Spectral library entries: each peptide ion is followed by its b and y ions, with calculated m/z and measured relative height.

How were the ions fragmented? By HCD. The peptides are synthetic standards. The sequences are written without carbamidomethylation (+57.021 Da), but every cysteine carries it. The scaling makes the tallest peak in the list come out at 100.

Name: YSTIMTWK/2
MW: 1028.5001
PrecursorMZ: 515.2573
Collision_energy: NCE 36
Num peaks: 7
147.113 100 y(1)
251.103 14 b(2)
333.192 35 y(2)
434.240 33 y(3)
565.280 37 y(4)
779.412 20 y(6)
866.444 20 y(7)

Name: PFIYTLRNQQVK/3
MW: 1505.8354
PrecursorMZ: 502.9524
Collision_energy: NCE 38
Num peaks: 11
147.113 100 y(1)
245.128 72 b(2)
246.181 27 y(2)
446.258 11 b(7) 2+
493.791 12 y(8) 2+
575.322 36 y(9) 2+
631.864 29 y(10) 2+
705.399 32 y(11) 2+
885.526 12 y(7)
986.574 29 y(8)
1149.637 41 y(9)

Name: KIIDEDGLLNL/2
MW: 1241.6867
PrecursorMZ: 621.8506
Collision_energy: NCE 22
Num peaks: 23
132.102 9 y(1)
242.186 3 b(2)
246.145 73 y(2)
355.270 13 b(3)
359.229 15 y(3)
386.198 1 b(7) 2+
442.740 6 b(8) 2+
470.297 5 b(4)
472.313 1 y(4)
499.282 17 b(9) 2+
529.334 2 y(5)
556.303 25 b(10) 2+
599.340 9 b(5)
644.361 2 y(6)
714.367 5 b(6)
771.388 10 b(7)
773.404 1 y(7)
884.472 79 b(8)
888.431 4 y(8)
997.556 100 b(9)
1001.515 2 y(9)
1111.599 19 b(10)
1114.599 1 y(10)